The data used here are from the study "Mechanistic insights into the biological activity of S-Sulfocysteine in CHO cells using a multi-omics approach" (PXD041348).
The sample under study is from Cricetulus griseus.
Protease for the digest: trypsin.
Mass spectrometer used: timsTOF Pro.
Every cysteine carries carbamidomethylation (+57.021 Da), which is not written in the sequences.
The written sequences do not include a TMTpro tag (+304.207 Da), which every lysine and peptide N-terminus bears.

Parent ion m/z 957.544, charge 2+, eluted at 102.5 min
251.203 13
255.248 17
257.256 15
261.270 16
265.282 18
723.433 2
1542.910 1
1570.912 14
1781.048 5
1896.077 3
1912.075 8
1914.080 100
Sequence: AAYLQETGKPLD
Estimated confidence: 85%
Could also be: -
PTMs: only the fixed ones; Formula: C74[13C]14H142N16[15N]4O26; Calculated mass: 1913.0755 Da; Bond coverage: 3 of 11; Precursor neutral mass: 1913.073 Da; Cleavage: one end was not made by the enzyme; Order taken from the database: A1-L4, Q5-K9, P10-L11
Interpreted peaks: 723.43 b4 | 1570.91 b9 | 1781.05 b11 +PL | 1542.91 a9 | 1914.08 parent